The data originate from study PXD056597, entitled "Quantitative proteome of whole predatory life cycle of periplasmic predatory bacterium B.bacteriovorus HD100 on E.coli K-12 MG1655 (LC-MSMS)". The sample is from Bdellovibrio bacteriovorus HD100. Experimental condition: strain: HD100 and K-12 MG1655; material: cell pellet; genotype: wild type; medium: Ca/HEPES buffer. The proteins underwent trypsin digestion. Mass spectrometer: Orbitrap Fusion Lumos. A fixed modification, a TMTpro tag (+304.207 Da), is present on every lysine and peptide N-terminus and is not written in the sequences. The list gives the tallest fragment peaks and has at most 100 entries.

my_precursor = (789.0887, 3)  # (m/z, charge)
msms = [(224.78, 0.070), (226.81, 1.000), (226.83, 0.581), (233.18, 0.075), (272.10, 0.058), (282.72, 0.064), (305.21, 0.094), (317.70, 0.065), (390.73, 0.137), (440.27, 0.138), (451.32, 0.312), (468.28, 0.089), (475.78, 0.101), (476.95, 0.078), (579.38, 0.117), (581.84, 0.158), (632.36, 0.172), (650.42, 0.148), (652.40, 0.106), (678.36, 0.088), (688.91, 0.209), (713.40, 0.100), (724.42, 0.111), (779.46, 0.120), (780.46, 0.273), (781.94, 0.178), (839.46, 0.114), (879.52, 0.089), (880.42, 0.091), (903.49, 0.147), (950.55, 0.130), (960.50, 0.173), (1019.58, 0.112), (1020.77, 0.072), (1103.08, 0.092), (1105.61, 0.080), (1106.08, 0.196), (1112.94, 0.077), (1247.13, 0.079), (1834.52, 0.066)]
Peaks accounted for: {"451.32": "y1", "579.38": "y2", "650.42": "y3", "779.46": "y4", "652.40": "b3", "780.46": "b4", "879.52": "b5", "950.55": "b6", "1019.58": "b7-H2O", "305.21": "tag ion"}
Proposed peptides:
  FTVQVASYADEAEAQK | 99%
Mods: only the fixed ones; Chemical formula: C93[13C]14H167N21[15N]4O34; Protein: A rare lipoprotein A (rlpA, Q6MI39); Observed mass: 2364.244 Da